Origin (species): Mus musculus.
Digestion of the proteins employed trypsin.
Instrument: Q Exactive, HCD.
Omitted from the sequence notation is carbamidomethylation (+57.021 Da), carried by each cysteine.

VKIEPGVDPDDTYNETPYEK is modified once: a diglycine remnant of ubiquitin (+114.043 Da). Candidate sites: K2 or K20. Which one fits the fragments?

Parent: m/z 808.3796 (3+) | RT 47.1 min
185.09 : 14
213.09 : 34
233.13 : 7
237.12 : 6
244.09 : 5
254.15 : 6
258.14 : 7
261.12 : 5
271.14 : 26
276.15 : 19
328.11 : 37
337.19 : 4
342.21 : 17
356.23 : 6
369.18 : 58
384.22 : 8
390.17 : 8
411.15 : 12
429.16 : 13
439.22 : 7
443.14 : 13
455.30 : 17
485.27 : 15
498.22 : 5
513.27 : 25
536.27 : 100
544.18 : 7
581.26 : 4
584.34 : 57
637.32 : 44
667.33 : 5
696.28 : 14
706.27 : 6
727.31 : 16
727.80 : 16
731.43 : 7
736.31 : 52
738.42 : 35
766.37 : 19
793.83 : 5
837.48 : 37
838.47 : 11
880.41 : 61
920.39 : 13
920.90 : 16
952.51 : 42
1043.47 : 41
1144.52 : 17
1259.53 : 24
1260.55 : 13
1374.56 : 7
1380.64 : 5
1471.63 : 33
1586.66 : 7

On the basis of y4+ at 536.27, b4+ at 584.34 and y12++ at 736.31, the site that fits is K2, not K20. So it is K2: VK[GG]IEPGVDPDDTYNETPYEK.

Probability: 99%
Interpreted peaks:
- 276.15: y2+
- 439.22: y3+
- 536.27: y4+
- 637.32: y5+
- 766.37: y6+
- 880.41: y7+
- 1043.47: y8+
- 1144.52: y9+
- 1259.53: y10+
- 1374.56: y11+
- 1471.63: y12+
- 736.31: y12++
- 1586.66: y13+
- 793.83: y13++
- 920.39: y16++
- 342.21: b2+
- 455.30: b3+
- 584.34: b4+
- 738.42: b6+
- 837.48: b7+
- 952.51: b8+
- 1380.64: b12+
- 258.14: y2-H2O+
- 727.31: y12-H2O++
- 727.80: y12-NH3++
- 185.09: internal DP-CO
- 213.09: internal DP
- 233.13: internal PY-CO
- 244.09: internal NE
- 254.15: internal PGV
- 261.12: internal PY
- 328.11: internal DPD
- 356.23: internal K[GG]I
- 369.18: internal PGVD
- 390.17: internal PYE
- 429.16: internal PDDT
- 443.14: internal DPDD
- 485.27: internal K[GG]IE
- 581.26: internal PGVDPD